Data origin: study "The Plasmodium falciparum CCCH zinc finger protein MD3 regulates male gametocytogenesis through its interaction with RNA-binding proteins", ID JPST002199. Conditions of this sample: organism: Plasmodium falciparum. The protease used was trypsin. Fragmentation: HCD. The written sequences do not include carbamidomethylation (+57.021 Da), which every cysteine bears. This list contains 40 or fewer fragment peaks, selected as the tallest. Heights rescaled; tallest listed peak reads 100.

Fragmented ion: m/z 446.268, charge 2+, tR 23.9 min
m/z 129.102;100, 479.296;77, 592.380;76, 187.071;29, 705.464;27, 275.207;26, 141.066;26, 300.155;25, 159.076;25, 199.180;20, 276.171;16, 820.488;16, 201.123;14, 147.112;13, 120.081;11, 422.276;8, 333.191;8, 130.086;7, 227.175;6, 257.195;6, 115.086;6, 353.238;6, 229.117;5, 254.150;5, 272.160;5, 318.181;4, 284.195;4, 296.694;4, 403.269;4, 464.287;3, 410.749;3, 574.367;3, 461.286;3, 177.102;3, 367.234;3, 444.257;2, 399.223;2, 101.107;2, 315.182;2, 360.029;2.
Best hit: ADIIGFKK
Certainty: confident, 99%
Chemical formula: C42H70N10O11
Residues the ladder does not order: none
Fragment assignments: 147.112 y1, 275.207 y2, 422.276 y3, 479.296 y4, 592.380 y5, 296.694 y5(2+), 705.464 y6, 353.238 y6(2+), 820.488 y7, 410.749 y7(2+), 187.071 b2, 300.155 b3, 129.102 y1-H2O, 130.086 y1-NH3, 257.195 y2-H2O, 461.286 y4-H2O, 159.076 a2, 272.160 a3, 199.180 int II-CO, 201.123 int DI-CO, 227.175 int II, 229.117 int DI, 276.171 int FK, 284.195 int IIG, 318.181 int IGF, 333.191 int GFK, 399.223 int DIIG, 101.107 K immonium, 120.081 F immonium